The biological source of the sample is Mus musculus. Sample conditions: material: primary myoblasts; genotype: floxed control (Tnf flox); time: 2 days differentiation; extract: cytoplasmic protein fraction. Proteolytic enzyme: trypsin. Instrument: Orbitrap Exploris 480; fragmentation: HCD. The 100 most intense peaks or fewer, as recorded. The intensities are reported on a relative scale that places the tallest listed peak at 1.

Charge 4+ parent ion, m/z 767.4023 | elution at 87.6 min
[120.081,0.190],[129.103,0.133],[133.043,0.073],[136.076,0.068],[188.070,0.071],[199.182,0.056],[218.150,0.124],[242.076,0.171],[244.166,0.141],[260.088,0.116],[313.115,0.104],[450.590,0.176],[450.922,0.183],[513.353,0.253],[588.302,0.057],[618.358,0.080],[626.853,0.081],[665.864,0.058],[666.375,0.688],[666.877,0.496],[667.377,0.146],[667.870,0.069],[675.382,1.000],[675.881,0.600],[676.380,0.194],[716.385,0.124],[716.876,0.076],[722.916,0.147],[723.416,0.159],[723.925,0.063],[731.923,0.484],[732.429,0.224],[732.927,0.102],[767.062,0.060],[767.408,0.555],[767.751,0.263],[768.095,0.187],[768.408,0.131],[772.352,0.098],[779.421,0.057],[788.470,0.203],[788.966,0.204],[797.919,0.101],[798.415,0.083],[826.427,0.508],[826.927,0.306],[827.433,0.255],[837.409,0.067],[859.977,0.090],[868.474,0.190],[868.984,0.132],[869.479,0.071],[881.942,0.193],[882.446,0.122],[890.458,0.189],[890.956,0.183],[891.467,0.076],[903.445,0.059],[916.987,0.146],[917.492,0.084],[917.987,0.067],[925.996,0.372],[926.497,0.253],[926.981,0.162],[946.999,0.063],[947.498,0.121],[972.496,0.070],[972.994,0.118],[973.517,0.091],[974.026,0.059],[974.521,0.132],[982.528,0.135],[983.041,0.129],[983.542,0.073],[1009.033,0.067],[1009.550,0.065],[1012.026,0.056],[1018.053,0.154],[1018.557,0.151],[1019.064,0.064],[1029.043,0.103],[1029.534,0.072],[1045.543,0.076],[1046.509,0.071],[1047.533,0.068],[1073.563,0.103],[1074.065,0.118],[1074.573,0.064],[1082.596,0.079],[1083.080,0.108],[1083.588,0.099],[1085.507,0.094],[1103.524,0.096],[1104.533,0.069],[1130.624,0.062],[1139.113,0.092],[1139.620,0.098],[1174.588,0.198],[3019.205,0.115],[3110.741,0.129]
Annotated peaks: 218.150 = y(2), 665.864 = y(11)++, 716.385 = y(12)++, 797.919 = y(13)++, 826.427 = y(14)++, 890.458 = y(15)++, 946.999 = y(16)++, 974.521 = b(8), 1045.543 = b(9), 1174.588 = b(10), 1046.509 = b(18)++, 129.103 = y(1)-H2O, 881.942 = y(15)-NH3++, 120.081 = imm. F, 136.076 = imm. Y, 798.415 = y(13)++ isotope, 826.927 = y(14)++ isotope, 827.433 = y(14)++ 2nd isotope, 882.446 = y(15)-NH3++ isotope, 890.956 = y(15)++ isotope, 947.498 = y(16)++ isotope
Putative IDs:
1. KSPLQSWFAELQGYTQLNFRPIEDAK	near certain
Modified residues: none
Chemical formula: C141H212N36O41
Theoretical neutral mass: 3065.5611 Da
Mass error: +6.2 ppm
Cleavages seen: 10 of 25
Source protein: EGF domain-specific O-linked N-acetylglucosamine transferase (Eogt, Q8BYW9)
Neutral mass: 3065.580 Da
Stretches of unproven order: K1-F8, Q16-N18, F19-D24, A25-K26